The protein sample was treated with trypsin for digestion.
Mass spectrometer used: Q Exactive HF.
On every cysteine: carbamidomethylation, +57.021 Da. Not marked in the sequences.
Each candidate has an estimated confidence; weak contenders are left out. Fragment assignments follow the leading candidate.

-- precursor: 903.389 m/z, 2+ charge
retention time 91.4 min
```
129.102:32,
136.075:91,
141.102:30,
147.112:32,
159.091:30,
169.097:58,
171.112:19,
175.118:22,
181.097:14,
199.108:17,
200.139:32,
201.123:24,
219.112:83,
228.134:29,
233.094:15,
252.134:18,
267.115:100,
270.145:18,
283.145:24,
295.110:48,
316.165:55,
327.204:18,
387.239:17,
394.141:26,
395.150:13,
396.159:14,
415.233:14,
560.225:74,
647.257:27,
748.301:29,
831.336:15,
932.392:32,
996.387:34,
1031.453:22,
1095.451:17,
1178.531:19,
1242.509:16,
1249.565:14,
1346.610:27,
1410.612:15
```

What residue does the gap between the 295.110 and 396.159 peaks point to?
The two peaks differ by 101.049; this matches threonine (T), residue mass 101.048.

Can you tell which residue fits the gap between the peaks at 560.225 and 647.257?
Between the peaks lies a gap of 87.032, matching serine (S), for which the residue mass is 87.032.

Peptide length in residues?
Length: 15 residues.

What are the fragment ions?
[(560.23, "y4"), (647.26, "y5 +S"), (748.30, "y6 +T"), (996.39, "y8 +TM(ox)"), (1095.45, "y9 +V"), (1242.51, "y10 +F"), (1410.61, "y12 +PA"), (295.11, "b2 +YM"), (396.16, "b3 +T"), (831.34, "y7-CH4SO"), (932.39, "y8-CH4SO"), (1031.45, "y9-CH4SO"), (1178.53, "y10-CH4SO"), (1249.57, "y11-CH4SO"), (1346.61, "y12-CH4SO"), (267.12, "a2"), (252.13, "int. TPA-H2O"), (270.15, "int. TPA"), (316.17, "int. PAF"), (395.15, "int. PCH"), (415.23, "int. PAFV"), (136.08, "imm(Y)")]

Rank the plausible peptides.
YMTPAFVTM(ox)TSPCHF
Reliability: near certain, 99%

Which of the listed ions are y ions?
y4, y5, y6, y8, y9, y10 and y12.

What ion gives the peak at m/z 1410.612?
Ion y12 is the peak at m/z 1410.612: the last 12 residues (PAFVTMTSPCHF), charge 1+.